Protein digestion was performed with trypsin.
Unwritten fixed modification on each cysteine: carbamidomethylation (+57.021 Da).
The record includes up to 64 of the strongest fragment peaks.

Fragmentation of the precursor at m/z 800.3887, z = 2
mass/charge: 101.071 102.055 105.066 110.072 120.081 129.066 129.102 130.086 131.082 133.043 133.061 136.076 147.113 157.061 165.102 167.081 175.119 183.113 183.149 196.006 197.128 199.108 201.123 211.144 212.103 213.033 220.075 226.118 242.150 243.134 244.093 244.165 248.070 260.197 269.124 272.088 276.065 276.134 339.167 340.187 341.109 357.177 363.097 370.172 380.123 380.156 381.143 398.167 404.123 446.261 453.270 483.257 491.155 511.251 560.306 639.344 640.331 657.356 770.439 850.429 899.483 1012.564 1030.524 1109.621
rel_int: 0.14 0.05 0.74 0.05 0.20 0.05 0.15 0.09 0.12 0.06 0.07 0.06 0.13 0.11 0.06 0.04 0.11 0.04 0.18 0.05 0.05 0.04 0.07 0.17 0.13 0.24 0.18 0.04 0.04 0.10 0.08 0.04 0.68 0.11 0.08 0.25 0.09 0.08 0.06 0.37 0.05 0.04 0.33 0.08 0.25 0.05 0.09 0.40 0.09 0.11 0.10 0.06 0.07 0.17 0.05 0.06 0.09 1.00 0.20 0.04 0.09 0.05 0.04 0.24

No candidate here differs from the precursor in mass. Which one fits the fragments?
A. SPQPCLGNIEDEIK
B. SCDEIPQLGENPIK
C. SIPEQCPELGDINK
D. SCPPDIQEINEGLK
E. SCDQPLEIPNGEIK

Choose E, SCDQPLEIPNGEIK. b and y ion matches: 3 for A, 6 for B, 2 for C, 5 for D and 12 for E.

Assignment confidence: 99%
Peaks accounted for: 101.071: imm. Q | 102.055: imm. E | 129.102: y1-H2O+ | 130.086: y1-NH3+ | 133.043: imm. C(cam) | 147.113: y1+ | 220.075: a2+ | 248.070: b2+ | 260.197: y2+ | 269.124: internal-PNG | 340.187: internal-PLE | 363.097: b3+ | 398.167: internal-PNGE | 404.123: internal-CDQ | 446.261: y4+ | 453.270: internal-PLEI | 491.155: b4+ | 511.251: internal-PNGEI | 560.306: y5+ | 639.344: y6-H2O+ | 640.331: y6-NH3+ | 657.356: y6+ | 770.439: y7+ | 899.483: y8+ | 1012.564: y9+ | 1109.621: y10+